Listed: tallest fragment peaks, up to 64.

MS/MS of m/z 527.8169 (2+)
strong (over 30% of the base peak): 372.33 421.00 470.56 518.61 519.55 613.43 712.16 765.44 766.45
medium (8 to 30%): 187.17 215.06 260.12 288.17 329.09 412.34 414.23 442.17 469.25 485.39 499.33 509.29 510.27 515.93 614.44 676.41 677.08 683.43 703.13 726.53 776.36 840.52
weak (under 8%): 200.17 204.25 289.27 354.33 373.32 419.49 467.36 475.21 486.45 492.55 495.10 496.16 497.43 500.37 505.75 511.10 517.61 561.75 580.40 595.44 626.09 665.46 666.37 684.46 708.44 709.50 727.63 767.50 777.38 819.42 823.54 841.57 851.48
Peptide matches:
1. DVNIKIPAGK, probability 0.99
Modifications: none | Formula: C47H83N13O14 | Calculated mass: 1053.6182 Da | Share of listed intensity explained: 50% | Backbone bonds with an ion: 7 of 9 | Stretches of unproven order: P7-A8, G9-K10
Ion assignments:
187.17,a2 or y2-NH3
204.25,y2
215.06,b2
329.09,b3
354.33,y4-H2O
372.33,y4
373.32,y4 isotope
414.23,a4
421.00,y8 2+
442.17,b4
467.36,y5-H2O
470.56,y9 2+
485.39,y5
486.45,y5 isotope
518.61,precursor-H2O 2+
595.44,y6-H2O
613.43,y6
614.44,y6 isotope
665.46,b6-H2O
683.43,b6
684.46,b6 isotope
709.50,y7-NH3
726.53,y7
727.63,y7 isotope
840.52,y8
841.57,y8 isotope
851.48,b8

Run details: The sample was prepared from Magallana gigas. Sample details: material: gill mitochondria. Digested with trypsin. Precursor fragmentation: CID. Fragment masses are of low resolution, good to about 0.5 m/z.